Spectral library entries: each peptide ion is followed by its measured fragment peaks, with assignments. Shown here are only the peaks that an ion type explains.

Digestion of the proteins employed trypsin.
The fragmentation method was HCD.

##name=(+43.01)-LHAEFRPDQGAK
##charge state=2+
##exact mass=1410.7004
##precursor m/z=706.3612
#|Ion m/z|I(rel)|Annotation
1|110.071|82|immonium H
2|120.081|31|immonium F
3|129.102|14|a1
4|130.086|9|y1-NH3
5|147.113|15|y1
6|209.103|13|internal HA
7|275.172|9|y3
8|294.157|43|b2
9|365.194|12|b3
10|385.220|11|y4-H2O
11|403.230|16|y4
12|597.789|9|b10^2
13|615.313|11|y6
14|619.309|11|y11-H2O^2
15|628.313|82|y11^2
16|697.845|20|precursor-NH3^2
17|771.411|8|y7
18|918.481|31|y8
19|1009.487|18|b8
20|1047.524|41|y9
21|1118.560|100|y10
ID confidence: probable, 85%

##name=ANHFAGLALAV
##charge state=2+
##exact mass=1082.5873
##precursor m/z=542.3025
#|Ion m/z|I(rel)|Annotation
1|110.071|30|immonium H
2|118.086|34|y1
3|120.081|21|immonium F
4|157.134|14|internal LA-CO
5|185.129|13|internal LA
6|189.124|45|y2
7|323.146|17|b3
8|442.219|7|a4
9|470.215|12|b4
10|598.274|19|b6
11|683.363|13|a7
12|694.332|7|b7-NH3
13|711.358|50|b7
14|754.401|12|a8
15|765.367|12|b8-NH3
16|782.395|100|b8
17|895.479|12|b9
ID confidence: secure, 99%

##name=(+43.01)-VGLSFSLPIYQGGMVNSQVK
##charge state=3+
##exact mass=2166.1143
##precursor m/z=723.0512
#|Ion m/z|I(rel)|Annotation
1|101.071|26|immonium Q
2|104.053|17|immonium M
3|115.087|90|a1
4|120.081|91|immonium F
5|129.102|29|y1-H2O
6|130.086|16|y1-NH3
7|136.076|100|immonium Y
8|143.082|52|b1
9|147.113|26|y1
10|173.129|17|internal LS-CO
11|183.149|55|internal LP-CO
12|200.103|75|b2
13|201.124|25|internal LS
14|211.144|41|internal LP
15|285.192|23|a3
16|313.187|36|b3
17|382.208|19|b4-H2O
18|575.315|30|y5
19|674.384|21|y6
20|710.867|21|y13^2
21|862.445|20|y8
22|919.467|80|y9
23|1030.503|21|y10-NH3
24|1047.527|23|y10
25|1210.587|39|y11
26|1420.728|42|y13
ID confidence: probable, 85%

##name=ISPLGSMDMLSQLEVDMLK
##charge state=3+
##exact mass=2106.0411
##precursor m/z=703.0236
#|Ion m/z|I(rel)|Annotation
1|101.071|29|immonium Q
2|104.053|75|immonium M
3|129.102|14|y1-H2O
4|130.086|18|y1-NH3
5|147.113|43|y1
6|173.129|39|a2
7|183.149|39|internal PL-CO
8|201.124|43|b2
9|211.144|25|internal PL
10|216.098|41|internal SQ
11|243.134|18|internal LE
12|247.075|20|internal MD
13|260.197|29|y2
14|268.166|14|internal PLG
15|280.166|16|b3-H2O
16|298.176|13|b3
17|344.145|16|internal EVD
18|355.198|19|internal SPLG
19|391.129|15|internal GSMD
20|391.238|33|y3
21|479.258|15|y8-H2O^2
22|506.264|48|y4
23|601.265|85|internal PLGSMD
24|605.333|49|y5
25|716.369|14|y6-H2O
26|734.376|100|y6
27|801.388|26|b8
28|847.461|84|y7
29|914.413|20|b9-H2O
30|932.423|33|b9
31|958.494|30|y8-NH3
32|975.517|27|y8
33|1062.551|75|y9
ID confidence: secure, 99%